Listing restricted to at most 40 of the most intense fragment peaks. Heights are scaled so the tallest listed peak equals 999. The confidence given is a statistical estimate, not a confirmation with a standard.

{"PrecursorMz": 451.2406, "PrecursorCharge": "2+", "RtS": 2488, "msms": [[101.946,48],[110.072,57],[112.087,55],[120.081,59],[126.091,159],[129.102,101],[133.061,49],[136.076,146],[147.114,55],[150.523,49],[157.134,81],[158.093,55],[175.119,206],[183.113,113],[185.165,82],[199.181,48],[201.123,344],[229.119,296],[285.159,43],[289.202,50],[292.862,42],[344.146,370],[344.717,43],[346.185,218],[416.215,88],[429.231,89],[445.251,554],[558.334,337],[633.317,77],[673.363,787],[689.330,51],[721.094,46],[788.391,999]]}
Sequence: IDDIVNGR
Estimated confidence: confident
Theoretical neutral mass: 900.4665 Da
Matched peaks: y1 = 175.119, y3 = 346.185, y4 = 445.251, y5 = 558.334, y6 = 673.363, y7 = 788.391, b2 = 229.119, b3 = 344.146, y1-NH3 = 158.093, a2 = 201.123, imm. R-NH3 = 112.087

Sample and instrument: Organisms in this study: Ramazzottius varieornatus and Hypsibius exemplaris. Sample details: material: storage cells; treatment: starved 48 h. Proteolysis was carried out with trypsin. Which instrument and fragmentation? Orbitrap Exploris 480 and HCD.